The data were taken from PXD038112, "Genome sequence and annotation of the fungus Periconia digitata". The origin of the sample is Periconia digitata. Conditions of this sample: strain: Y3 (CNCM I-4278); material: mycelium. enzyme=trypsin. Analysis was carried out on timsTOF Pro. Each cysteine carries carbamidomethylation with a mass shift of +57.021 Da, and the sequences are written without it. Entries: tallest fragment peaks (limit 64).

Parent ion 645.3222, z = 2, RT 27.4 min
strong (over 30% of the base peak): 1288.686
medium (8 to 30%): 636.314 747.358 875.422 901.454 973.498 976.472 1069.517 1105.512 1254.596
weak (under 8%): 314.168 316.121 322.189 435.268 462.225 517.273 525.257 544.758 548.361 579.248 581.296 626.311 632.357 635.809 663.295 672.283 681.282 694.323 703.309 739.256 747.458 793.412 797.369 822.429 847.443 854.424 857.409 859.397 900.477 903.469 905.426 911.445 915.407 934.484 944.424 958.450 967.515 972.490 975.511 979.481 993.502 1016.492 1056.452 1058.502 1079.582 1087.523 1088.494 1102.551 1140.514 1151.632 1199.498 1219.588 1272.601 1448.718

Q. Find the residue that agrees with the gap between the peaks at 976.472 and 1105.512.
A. With a residue mass of 129.043, glutamate (E) matches the gap of 129.040.

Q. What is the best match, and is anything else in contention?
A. ALETQTETLFH
Match confidence: 0.99
Not ruled out: nothing close

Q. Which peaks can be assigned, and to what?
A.
517.273,y4+
747.358,y6+
875.422,y7+
976.472,y8+
1105.512,y9+
314.168,b3+
857.409,y7-H2O+
958.450,y8-H2O+
1088.494,y9-NH3+
525.257,b5-H2O+
626.311,b6-H2O+
636.314,precursor-H2O++